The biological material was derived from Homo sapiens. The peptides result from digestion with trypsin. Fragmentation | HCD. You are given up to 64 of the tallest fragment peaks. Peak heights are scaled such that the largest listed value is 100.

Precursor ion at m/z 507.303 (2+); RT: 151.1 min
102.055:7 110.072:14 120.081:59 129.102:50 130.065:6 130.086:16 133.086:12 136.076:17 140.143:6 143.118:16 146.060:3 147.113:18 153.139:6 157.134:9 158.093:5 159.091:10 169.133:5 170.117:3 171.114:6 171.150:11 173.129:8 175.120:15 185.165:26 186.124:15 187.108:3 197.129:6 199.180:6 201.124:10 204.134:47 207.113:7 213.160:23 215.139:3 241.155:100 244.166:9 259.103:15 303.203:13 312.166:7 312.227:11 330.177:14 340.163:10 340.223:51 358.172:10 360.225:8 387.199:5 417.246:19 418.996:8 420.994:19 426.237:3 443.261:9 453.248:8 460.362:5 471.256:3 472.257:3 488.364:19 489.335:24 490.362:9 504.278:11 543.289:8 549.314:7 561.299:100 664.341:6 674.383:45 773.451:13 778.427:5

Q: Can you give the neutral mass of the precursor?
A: Multiplying (m/z − 1.00728) by 2 gives a neutral mass of 1012.591 Da.

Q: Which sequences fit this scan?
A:
* [Acetyl]-VVVLGSGGVGK: high, 99%

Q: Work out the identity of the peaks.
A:
561.299 → y7
241.155 → b2
340.223 → b3
129.102 → y1-18
204.134 → y2
674.383 → y8
213.160 → a2
417.246 → y5
147.113 → y1
143.118 → int. LG-28
130.086 → y1-17
186.124 → y2-18
259.103 → int. GSGG
773.451 → y9
303.203 → y3
504.278 → y6
312.227 → a3
360.225 → y4
543.289 → y7-18
171.114 → int. LG
187.108 → y2-17

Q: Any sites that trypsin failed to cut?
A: None were missed.

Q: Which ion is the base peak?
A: Ion: y7. m/z: 561.299. Corresponds to the last 7 residues (GSGGVGK), charge 1+.